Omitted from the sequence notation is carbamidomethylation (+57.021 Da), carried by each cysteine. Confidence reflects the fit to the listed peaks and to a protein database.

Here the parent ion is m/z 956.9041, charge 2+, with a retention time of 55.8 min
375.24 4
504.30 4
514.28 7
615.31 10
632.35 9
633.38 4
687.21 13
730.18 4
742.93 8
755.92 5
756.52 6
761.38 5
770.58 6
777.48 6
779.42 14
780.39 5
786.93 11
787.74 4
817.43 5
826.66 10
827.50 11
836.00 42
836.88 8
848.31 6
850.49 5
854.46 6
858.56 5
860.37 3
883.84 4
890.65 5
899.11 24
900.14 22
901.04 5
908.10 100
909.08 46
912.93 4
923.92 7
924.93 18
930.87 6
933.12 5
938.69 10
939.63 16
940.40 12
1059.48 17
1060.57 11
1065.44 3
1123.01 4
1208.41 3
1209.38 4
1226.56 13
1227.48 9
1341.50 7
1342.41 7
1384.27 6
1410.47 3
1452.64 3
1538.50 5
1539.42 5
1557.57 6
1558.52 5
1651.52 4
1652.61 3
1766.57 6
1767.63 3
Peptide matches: {"LELSEDS(+79.97)PNSEQELDK": "99%"}
Modified residues: phosphorylation on S7
Elemental formula: C75H122N19O37P
Matched intensity: 53%
Ions assigned: {"parent-H3PO4²⁺": 908.10, "y14²⁺": 836.00, "y9": 1059.48, "y13²⁺": 779.42, "b6": 687.21, "y10": 1226.56, "y14-H3PO4²⁺": 786.93, "y9 M+1": 1060.57, "y5-NH3": 615.31, "y10 M+1": 1227.48, "y5": 632.35, "y11 M+1": 1342.41, "y11": 1341.50, "b15": 1766.57, "y7": 848.31, "y13": 1557.57, "b7-H3PO4": 756.52, "y6": 761.38, "b13": 1538.50, "y13 M+1": 1558.52, "b14": 1651.52, "y5 M+1": 633.38, "y4": 504.30, "y10-NH3": 1209.38, "y3": 375.24, "y10-H2O": 1208.41, "y12-H2O": 1452.64, "b9": 1065.44, "b15 M+1": 1767.63}

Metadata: Sample organism: Mus musculus. Experimental condition: material: hippocampus; time: 9 months of age; extract: TiO2-enriched phosphopeptides. Peptides were produced with trypsin as the protease. Instrument: LTQ Orbitrap Elite (fragmentation by CID). Fragment m/z values are accurate only to about 0.5.